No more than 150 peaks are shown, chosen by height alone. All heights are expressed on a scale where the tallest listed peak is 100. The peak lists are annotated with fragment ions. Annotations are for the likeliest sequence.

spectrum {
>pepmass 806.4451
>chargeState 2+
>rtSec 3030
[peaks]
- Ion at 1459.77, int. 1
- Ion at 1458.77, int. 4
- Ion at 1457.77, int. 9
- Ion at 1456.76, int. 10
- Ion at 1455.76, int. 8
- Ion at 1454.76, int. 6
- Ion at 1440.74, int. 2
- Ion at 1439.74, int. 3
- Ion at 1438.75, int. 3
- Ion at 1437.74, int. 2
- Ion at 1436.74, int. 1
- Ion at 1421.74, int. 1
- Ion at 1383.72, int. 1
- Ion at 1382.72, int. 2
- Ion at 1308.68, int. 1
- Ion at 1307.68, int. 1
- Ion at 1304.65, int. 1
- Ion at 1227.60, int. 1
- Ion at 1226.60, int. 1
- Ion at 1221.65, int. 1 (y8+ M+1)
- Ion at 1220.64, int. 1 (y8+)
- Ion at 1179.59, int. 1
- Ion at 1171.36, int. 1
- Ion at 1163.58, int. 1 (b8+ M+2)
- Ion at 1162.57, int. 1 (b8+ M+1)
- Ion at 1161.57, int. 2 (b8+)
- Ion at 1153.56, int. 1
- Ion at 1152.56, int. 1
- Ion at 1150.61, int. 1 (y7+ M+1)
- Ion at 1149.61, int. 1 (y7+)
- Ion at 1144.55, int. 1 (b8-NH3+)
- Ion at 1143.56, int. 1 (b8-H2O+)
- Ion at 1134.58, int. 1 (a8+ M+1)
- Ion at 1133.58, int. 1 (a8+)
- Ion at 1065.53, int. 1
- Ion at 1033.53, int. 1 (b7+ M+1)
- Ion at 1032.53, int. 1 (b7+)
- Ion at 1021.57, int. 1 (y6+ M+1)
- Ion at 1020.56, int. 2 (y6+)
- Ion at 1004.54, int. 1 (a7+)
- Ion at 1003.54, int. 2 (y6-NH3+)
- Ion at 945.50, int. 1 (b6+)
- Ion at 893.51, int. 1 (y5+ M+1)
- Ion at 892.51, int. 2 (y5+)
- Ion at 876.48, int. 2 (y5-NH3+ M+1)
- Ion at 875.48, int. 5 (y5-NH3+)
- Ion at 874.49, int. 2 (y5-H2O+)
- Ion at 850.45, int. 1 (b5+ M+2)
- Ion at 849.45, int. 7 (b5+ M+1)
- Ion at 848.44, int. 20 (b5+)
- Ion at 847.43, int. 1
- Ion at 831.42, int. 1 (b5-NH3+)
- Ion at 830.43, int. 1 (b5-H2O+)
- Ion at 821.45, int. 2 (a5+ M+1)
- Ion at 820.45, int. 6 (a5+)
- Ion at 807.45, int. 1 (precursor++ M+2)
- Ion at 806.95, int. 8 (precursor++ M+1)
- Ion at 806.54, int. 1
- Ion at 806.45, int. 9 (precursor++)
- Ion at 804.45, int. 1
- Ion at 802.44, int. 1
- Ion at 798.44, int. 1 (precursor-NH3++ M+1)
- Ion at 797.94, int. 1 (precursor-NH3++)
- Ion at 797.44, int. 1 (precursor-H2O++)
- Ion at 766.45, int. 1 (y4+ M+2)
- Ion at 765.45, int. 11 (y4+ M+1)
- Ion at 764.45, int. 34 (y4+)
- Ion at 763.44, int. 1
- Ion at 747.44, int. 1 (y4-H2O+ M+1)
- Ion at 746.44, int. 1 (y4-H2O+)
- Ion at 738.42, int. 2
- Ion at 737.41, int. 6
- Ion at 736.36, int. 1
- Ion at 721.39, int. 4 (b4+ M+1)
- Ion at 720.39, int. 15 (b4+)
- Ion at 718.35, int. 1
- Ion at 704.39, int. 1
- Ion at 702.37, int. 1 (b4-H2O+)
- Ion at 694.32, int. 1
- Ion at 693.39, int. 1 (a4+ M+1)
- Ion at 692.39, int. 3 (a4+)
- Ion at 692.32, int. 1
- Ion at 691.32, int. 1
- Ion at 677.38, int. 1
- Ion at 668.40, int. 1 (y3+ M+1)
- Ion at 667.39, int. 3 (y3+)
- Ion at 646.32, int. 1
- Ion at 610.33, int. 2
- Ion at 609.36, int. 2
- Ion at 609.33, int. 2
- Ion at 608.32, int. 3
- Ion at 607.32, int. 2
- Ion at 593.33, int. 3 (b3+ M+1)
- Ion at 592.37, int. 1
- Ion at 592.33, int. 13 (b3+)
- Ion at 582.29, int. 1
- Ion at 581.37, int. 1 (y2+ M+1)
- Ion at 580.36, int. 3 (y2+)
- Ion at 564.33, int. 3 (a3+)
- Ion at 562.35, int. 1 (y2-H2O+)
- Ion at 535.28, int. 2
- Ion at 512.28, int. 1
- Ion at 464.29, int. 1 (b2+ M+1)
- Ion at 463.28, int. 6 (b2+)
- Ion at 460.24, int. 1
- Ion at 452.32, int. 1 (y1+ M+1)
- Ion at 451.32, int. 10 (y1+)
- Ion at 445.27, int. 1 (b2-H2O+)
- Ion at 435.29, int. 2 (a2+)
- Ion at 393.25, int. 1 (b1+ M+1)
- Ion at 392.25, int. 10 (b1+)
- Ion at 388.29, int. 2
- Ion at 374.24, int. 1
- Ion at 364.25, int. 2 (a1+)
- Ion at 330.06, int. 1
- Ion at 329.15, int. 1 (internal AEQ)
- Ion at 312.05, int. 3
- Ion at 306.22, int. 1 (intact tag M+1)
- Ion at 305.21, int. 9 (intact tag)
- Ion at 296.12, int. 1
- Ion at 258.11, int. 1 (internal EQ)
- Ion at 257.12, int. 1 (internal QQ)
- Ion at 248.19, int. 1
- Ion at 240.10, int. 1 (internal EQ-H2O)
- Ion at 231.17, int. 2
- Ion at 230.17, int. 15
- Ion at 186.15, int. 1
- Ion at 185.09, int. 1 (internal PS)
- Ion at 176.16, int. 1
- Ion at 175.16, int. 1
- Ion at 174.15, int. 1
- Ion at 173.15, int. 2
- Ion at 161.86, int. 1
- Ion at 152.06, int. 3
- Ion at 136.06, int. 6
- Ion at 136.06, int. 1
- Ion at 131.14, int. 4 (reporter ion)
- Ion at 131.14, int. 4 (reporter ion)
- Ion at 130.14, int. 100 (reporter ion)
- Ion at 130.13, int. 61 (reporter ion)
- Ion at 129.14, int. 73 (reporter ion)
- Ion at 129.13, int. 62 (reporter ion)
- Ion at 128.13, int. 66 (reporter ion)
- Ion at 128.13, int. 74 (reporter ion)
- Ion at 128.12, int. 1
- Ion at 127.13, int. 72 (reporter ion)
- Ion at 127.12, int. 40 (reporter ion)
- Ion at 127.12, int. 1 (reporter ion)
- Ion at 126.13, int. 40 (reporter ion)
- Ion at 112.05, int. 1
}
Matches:
1. [TMTpro]-SAEQQPSEK[TMTpro] | 0.99
Modifications: a TMTpro tag on the N-terminus and a TMTpro tag on K9
Theoretical neutral mass: 1610.8761 Da
Precursor error: -0.3 ppm
Share of listed intensity explained: 87%
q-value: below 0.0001
Species: Homo sapiens
Residues whose order the peaks leave open: none

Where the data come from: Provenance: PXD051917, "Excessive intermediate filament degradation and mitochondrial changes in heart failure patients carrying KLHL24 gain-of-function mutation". Source species: Homo sapiens. Digest: trypsin. Acquired on Orbitrap Exploris 480 with HCD.